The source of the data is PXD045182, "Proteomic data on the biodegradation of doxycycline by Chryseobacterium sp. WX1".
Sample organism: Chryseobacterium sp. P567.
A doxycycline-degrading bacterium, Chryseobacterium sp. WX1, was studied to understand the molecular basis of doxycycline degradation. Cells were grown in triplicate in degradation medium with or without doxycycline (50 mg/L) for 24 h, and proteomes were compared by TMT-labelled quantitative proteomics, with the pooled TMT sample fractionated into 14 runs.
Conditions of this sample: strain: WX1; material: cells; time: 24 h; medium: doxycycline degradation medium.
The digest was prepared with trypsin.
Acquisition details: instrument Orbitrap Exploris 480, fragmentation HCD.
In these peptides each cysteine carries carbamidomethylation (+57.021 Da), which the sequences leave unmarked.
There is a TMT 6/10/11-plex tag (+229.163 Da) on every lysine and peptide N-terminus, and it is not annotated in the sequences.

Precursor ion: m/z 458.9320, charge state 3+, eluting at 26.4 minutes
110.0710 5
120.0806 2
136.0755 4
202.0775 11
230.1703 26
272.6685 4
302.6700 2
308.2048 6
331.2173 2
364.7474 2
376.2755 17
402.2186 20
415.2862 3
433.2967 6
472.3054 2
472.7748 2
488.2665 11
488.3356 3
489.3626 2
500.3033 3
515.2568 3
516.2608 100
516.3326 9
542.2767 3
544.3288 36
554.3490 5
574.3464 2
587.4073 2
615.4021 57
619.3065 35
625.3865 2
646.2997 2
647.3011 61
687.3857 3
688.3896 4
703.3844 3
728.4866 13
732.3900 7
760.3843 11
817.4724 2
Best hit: GDNMLVT[-18.0106]GK [90%]
Modified residues: dehydration on T7
Molecular formula: C54[13C]8H105N13[15N]2O17S
Calculated monoisotopic mass: 1373.7743 Da
Precursor mass error: -0.1 ppm
Intensity explained: 78%
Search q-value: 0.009
Stretches of unproven order: G1-D2
Fragment matches: 230.17 cleaved tag | 308.20 y4^2 | 364.75 y5^2 | 376.28 y1 | 402.22 b2 | 415.29 y2-H2O | 433.30 y2 | 488.27 a3 | 516.26 b3 | 516.33 y3 | 615.40 y4 | 619.31 a4 | 647.30 b4 | 728.49 y5 | 732.39 a5 | 760.38 b5